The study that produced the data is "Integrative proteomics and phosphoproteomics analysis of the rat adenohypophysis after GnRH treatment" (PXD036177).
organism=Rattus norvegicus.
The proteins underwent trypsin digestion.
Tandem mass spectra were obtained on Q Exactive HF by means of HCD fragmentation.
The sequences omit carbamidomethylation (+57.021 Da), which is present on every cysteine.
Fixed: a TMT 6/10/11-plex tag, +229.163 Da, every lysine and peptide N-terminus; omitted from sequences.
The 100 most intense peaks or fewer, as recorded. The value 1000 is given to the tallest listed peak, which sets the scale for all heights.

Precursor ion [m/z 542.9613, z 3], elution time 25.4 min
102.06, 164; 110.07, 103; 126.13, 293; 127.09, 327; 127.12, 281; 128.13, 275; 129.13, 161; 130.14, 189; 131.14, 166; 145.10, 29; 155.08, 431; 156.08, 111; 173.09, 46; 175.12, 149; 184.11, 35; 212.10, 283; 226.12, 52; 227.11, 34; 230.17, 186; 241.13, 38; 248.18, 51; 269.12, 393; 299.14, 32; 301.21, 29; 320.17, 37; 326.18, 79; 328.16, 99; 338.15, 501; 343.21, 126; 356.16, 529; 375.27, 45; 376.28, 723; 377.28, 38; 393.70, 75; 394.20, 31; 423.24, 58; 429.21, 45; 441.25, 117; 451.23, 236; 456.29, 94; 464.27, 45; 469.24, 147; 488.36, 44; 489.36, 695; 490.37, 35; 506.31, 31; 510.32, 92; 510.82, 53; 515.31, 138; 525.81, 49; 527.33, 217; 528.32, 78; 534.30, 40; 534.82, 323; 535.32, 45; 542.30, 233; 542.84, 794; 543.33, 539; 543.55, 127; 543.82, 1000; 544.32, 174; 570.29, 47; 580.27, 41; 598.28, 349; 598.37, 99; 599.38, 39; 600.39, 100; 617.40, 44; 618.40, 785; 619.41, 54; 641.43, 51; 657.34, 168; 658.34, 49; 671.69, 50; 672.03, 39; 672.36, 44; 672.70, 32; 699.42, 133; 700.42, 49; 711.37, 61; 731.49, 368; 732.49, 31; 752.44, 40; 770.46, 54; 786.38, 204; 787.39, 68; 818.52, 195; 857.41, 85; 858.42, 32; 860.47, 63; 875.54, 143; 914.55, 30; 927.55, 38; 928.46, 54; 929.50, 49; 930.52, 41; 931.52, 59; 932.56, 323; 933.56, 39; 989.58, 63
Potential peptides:
1. GPGSEEAATAALPAR | 0.90
Modifications: only the fixed ones
Chemical formula: C66[13C]4H116N19[15N]O24
Monoisotopic mass: 1625.8576 Da
Mass error: +2.8 ppm
Matched intensity: 21%
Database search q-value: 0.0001
Neutral mass: 1625.862 Da
Annotation: y1+ at 175.12, y3+ at 343.21, y4+ at 456.29, y5+ at 527.33, y6+ at 598.37, y7+ at 699.42, y8+ at 770.46, b5+ at 657.34, b6+ at 786.38, b8+ at 928.46, y3-NH3+ at 326.18, y8-H2O+ at 752.44, Imm-E at 102.06, tag ion at 230.17, tag reporter at 126.13, tag reporter at 127.12, tag reporter at 128.13, tag reporter at 129.13, tag reporter at 130.14, tag reporter at 131.14, y6+ M+1 at 599.38, b5+ M+1 at 658.34, y7+ M+1 at 700.42, b6+ M+1 at 787.39